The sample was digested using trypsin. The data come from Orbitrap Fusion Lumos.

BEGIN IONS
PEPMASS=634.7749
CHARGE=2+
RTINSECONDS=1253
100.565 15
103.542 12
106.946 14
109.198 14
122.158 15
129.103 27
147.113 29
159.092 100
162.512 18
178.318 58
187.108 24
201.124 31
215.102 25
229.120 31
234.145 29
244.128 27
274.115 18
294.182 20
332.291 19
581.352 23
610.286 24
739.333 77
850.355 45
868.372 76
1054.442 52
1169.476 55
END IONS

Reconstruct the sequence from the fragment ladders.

Charge 2+ and m/z 634.7749 put the neutral mass of the precursor at 1267.535 Da.

Take water plus a proton (19.018) as the start and read the y series from the C-terminus:
y1 147.113: +128.095 = K
y2 234.145: +87.032 = S
y 610.286: +376.141 = an unresolved gap
y 739.333: +129.047 = E
y 868.372: +129.039 = a gap consistent with E
y 1054.442: +186.070 = W
y 1169.476: +115.034 = D
Gap from the last y ion to MH+: 99.07 = V

Putting the steps together: VDW{129.039}E{376.141}SK. This is not a full sequence.

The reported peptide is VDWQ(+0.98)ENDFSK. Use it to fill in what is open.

Q(+0.98) weighs 129.043, for the gap of 129.039.
NDF weighs 376.138, for the gap of 376.141.
Peptide mass: 1267.536 Da (calculated).

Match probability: 99%
Matched peaks: y1-H2O = 129.103, y1 = 147.113, Imm-W = 159.092, a2 = 187.108, b2 = 215.102, y2 = 234.145, y5 = 610.286, y6 = 739.333, y7-H2O = 850.355, y7 = 868.372, y8 = 1054.442, y9 = 1169.476